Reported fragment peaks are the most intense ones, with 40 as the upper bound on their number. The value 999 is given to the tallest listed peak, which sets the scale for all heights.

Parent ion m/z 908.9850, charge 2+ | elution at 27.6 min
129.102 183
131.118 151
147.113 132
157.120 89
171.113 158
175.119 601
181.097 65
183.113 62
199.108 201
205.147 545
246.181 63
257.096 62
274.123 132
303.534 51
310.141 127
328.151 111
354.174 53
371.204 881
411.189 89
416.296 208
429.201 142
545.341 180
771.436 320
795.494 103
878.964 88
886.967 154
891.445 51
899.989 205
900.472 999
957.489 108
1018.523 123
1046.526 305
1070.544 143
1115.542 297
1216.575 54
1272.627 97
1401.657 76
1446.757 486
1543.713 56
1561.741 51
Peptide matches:
1. RVDGTAFIGEPEEKLR 0.90
Modified residues: none
Molecular formula: C79H129N23O26
Precursor error: +4.1 ppm
Share of listed intensity explained: 58%
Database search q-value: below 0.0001
Protein's organism: Pyrococcus furiosus
Peak labels:
900.472: y7
371.204: b3
175.119: y1
1446.757: y13
771.436: y6
1046.526: b10
416.296: y3
899.989: precursor-H2O 2+
545.341: y4
171.113: internal IG
957.489: y8
1272.627: b12
1401.657: b13
354.174: b3-NH3

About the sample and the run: Source organism: Pyrococcus furiosus. Sample details: material: His-tag affinity eluate from cell lysate; genotype: His-tagged rpoD (RNA polymerase subunit D); treatment: pulldown bait: His-tagged RNA polymerase; time: 12 hours growth; medium: half-strength SME with yeast extract, peptone, pyruvate; setting: 95 °C, anaerobic. The enzyme used for digestion was trypsin. Measured on Q Exactive HF.